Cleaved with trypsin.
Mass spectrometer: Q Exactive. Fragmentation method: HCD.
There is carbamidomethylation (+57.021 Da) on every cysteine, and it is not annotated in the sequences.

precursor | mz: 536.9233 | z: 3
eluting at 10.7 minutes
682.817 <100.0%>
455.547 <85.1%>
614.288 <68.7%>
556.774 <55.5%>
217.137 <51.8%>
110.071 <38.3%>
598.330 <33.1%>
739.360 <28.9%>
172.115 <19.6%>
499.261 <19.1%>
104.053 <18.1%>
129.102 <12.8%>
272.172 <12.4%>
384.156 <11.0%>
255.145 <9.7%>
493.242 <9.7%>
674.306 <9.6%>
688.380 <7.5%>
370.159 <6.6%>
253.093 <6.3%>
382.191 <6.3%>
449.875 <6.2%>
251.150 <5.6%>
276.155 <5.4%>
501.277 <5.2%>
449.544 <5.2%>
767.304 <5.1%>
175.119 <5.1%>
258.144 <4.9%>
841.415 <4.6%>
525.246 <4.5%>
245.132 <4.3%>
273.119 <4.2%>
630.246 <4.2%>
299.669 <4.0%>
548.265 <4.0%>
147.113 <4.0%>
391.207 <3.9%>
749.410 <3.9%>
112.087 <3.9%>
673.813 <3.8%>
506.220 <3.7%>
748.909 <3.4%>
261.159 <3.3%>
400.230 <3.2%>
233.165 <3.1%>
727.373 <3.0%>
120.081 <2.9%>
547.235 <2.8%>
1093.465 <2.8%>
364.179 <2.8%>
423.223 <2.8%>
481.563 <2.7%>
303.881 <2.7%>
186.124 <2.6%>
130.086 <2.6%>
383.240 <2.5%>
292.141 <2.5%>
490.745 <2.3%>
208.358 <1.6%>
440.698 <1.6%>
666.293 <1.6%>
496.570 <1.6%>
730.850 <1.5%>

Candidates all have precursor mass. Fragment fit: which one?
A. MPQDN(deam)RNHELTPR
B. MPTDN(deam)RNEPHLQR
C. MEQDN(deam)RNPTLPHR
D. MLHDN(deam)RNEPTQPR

MLHDN(deam)RNEPTQPR, choice D. Number of matched b and y ions: 3 for A, 2 for B, 2 for C and 16 for D.

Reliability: very high
Fragment matches:
M immonium 104.053
H immonium 110.071
R-NH3 immonium 112.087
y1+ 175.119
a2+ 217.137
b2+ 245.132
LH internal 251.150
HD internal 253.093
y2-NH3+ 255.145
y2+ 272.172
y5++ 299.669
b3-H2O+ 364.179
b3+ 382.191
y3+ 400.230
y11+++ 455.547
y8-NH3++ 490.745
y12+++ 493.242
y8++ 499.261
y4+ 501.277
b8++ 506.220
y9-NH3++ 548.265
y9++ 556.774
y5+ 598.330
y10++ 614.288
y11-H2O++ 673.813
y11-NH3++ 674.306
y11++ 682.817
y6+ 727.373
y12-NH3++ 730.850
y12++ 739.360
y7+ 841.415